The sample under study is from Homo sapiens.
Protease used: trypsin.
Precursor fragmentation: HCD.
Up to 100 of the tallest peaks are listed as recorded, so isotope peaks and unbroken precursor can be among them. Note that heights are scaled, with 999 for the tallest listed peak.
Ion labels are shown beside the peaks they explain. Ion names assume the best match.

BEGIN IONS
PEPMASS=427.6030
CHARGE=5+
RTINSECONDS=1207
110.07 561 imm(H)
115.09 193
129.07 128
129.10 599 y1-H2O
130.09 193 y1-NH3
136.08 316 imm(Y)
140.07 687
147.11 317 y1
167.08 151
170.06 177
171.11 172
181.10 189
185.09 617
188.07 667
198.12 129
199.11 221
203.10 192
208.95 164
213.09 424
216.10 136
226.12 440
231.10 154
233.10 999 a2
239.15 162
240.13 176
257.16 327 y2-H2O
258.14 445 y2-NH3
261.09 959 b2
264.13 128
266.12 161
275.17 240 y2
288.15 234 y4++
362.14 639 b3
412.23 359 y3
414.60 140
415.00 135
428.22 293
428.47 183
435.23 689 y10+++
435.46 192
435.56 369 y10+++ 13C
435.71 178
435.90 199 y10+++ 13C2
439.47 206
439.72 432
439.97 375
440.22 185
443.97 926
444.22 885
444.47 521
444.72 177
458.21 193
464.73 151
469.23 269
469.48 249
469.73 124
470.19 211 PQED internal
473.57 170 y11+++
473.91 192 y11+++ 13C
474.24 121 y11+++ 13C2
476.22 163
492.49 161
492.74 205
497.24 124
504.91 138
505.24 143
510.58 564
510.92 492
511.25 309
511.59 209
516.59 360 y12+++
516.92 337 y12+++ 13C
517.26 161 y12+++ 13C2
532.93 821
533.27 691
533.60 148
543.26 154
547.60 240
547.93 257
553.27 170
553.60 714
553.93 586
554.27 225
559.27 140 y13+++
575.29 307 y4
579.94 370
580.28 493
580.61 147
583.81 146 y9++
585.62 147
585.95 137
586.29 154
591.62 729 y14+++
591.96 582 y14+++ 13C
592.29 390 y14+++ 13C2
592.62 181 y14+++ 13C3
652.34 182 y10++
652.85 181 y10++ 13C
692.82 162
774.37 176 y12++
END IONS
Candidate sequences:
1. METPQEDHLRGQHYHQK	99%
Modifications: none
Chemical formula: C90H136N30O29S
Calculated mass: 2132.9810 Da
Mass error: -1.1 ppm
Source protein: CD83 antigen (CD83, Q01151)
Neutral mass: 2132.979 Da
Order not fixed by the main ion series: M1-E2, L9-H13